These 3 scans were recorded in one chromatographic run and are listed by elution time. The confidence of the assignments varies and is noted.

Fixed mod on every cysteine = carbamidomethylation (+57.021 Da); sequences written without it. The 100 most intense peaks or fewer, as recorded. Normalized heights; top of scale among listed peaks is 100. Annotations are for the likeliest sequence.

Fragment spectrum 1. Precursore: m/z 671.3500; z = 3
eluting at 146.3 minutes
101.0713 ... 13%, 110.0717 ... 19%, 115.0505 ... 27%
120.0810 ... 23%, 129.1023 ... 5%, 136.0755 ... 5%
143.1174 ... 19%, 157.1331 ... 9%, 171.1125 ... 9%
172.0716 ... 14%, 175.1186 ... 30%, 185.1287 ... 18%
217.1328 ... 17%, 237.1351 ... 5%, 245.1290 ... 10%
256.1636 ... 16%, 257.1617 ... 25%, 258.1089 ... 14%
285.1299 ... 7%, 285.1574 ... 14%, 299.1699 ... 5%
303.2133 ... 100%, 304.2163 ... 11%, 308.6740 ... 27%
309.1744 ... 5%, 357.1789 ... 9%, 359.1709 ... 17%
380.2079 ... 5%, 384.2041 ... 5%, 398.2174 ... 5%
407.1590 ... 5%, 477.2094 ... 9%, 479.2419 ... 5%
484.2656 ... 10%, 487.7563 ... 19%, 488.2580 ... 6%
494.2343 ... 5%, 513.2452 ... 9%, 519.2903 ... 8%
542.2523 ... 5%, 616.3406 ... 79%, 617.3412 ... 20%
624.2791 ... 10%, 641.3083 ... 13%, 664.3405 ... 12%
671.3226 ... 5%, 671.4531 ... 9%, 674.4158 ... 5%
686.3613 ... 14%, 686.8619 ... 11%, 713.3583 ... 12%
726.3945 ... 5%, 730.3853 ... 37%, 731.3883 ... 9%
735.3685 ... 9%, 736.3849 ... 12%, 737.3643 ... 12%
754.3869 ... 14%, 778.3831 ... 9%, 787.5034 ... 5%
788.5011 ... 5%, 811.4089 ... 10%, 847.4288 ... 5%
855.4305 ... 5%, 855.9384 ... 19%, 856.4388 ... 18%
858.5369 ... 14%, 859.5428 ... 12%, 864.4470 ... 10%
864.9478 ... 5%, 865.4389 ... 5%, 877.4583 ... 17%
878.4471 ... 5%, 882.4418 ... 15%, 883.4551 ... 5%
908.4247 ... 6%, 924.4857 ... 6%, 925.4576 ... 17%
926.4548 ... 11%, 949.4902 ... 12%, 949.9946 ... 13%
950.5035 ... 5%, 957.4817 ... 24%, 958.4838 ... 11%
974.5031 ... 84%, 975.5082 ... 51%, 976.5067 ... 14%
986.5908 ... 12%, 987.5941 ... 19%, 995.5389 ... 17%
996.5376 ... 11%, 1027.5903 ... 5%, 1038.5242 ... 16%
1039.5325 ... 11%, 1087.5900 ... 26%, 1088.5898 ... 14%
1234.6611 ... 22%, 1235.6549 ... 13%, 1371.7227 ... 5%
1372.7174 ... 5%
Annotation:
175.1186	y1
303.2133	y2
519.2903	y4
616.3406	y5
308.6740	y5++
730.3853	y6
877.4583	y7
974.5031	y8
487.7563	y8++
1087.5900	y9
1234.6611	y10
1371.7227	y11
686.3613	y11++
864.4470	y14++
949.4902	y16++
115.0505	b1
172.0716	b2
285.1574	b3
542.2523	b5
778.3831	b7
925.4576	b8
1038.5242	b9
855.4305	b15++
713.3583	y6-NH3
357.1789	y6-NH3++
957.4817	y8-NH3
479.2419	y8-NH3++
855.9384	y14-NH3++
908.4247	b8-NH3
257.1617	a3
143.1174	int(GI-CO)
171.1125	int(GI)
217.1328	int(PF-CO)
237.1351	int(VH)
245.1290	int(PF)
258.1089	int(QE)
299.1699	int(GIQ)
359.1709	int(PFN)
384.2041	int(VHF)
398.2174	int(HFL)
494.2343	int(QEVH)
513.2452	int(EVHF)
101.0713	imm(Q)
110.0717	imm(H)
120.0810	imm(F)
304.2163	y2 iso1
309.1744	y5++ iso1
488.2580	y8++ iso1
617.3412	y5 iso1
686.8619	y11++ iso1
731.3883	y6 iso1
856.4388	y14-NH3++ iso1
864.9478	y14++ iso1
926.4548	b8 iso1
949.9946	y16++ iso1
950.5035	y16++ iso2
958.4838	y8-NH3 iso1
975.5082	y8 iso1
976.5067	y8 iso2
1039.5325	b9 iso1
1088.5898	y9 iso1
1235.6549	y10 iso1
1372.7174	y11 iso1
Proposed peptides:
#1 [Carbamyl]-AGIQEVHFLPFNPTDKR | 90%
Monoisotopic mass: 2011.0276 Da | Precursor error: +0.3 ppm | Order not shown by the fragments: Q4-E5, T14-D15

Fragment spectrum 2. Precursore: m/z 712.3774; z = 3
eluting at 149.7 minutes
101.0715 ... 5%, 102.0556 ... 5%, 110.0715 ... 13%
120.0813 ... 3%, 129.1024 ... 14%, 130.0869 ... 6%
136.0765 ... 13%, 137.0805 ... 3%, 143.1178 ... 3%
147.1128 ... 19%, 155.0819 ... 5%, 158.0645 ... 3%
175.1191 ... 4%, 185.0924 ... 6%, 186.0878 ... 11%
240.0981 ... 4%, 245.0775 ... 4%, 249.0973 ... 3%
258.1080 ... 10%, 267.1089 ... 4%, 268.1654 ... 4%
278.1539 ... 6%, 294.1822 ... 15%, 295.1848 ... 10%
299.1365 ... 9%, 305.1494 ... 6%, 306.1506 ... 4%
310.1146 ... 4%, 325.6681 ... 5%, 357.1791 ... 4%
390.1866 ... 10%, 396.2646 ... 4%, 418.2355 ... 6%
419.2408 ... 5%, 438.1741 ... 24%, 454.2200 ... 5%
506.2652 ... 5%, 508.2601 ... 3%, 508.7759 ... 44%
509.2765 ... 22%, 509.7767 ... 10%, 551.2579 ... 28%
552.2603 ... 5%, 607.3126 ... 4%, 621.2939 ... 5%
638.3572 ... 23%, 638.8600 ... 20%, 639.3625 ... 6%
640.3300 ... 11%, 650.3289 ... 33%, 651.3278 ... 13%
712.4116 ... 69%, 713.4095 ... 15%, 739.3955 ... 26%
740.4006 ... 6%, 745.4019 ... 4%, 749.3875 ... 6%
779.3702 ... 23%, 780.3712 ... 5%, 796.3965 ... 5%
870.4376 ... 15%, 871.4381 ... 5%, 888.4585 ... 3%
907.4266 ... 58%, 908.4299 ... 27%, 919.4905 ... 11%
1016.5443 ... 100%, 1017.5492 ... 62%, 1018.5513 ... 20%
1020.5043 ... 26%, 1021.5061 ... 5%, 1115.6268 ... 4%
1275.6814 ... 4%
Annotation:
147.1128	y1
278.1539	y2
506.2652	y4
621.2939	y5
749.3875	y6
919.4905	y8
1016.5443	y9
508.7759	y9++
1115.6268	y10
310.1146	b2
438.1741	b3
551.2579	b4
650.3289	b5
325.6681	b5++
779.3702	b6
390.1866	b6++
907.4266	b7
454.2200	b7++
1020.5043	b8
129.1024	y1-H2O
130.0869	y1-NH3
155.0819	int(PG)
240.0981	int(EQ-H2O)
245.0775	int(DE)
258.1080	int(EQ)
268.1654	int(PGL)
357.1791	int(VEQ)
640.3300	int(PGLKDE)
101.0715	imm(Q)
102.0556	imm(E)
110.0715	imm(H)
509.2765	y9++ iso1
509.7767	y9++ iso2
552.2603	b4 iso1
651.3278	b5 iso1
780.3712	b6 iso1
908.4299	b7 iso1
1017.5492	y9 iso1
1018.5513	y9 iso2
1021.5061	b8 iso1
Proposed peptides:
#1 [Carbamyl]-EHQIVEQLVPGLKDEVMK | 90%
Monoisotopic mass: 2134.1092 Da | Precursor error: +0.5 ppm | Order not shown by the fragments: E1-H2, G11-L12, E15-V16

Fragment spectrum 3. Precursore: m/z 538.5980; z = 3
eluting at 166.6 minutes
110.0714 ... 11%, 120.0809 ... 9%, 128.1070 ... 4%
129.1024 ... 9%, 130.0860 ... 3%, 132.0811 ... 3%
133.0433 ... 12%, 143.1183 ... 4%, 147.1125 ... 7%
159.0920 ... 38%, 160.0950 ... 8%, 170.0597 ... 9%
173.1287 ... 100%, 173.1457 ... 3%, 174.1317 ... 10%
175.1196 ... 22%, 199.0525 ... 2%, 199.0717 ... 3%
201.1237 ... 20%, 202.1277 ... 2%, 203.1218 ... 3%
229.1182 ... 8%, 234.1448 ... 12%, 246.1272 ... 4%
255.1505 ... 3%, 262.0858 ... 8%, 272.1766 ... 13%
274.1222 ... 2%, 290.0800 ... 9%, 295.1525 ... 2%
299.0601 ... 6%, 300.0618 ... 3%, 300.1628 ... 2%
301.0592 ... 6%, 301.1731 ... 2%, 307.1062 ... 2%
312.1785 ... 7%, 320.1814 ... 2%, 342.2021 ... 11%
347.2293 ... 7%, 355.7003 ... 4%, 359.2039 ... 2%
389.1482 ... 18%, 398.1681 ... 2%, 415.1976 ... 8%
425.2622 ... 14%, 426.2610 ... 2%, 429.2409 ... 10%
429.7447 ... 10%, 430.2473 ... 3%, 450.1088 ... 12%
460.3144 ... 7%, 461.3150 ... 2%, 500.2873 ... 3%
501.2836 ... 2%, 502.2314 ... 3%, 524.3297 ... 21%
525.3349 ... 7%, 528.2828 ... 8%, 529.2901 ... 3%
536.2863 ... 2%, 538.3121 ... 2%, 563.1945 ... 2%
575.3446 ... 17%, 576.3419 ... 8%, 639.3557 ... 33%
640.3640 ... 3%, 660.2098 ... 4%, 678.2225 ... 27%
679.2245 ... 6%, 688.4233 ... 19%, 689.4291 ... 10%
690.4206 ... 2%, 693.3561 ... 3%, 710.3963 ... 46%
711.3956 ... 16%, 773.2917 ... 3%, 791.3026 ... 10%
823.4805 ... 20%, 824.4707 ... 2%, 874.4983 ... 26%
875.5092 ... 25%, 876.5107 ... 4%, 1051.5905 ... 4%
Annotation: nothing assigned
Proposed peptides: no peptide assigned

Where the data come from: Proteolytic enzyme: trypsin. Instrument = Q Exactive.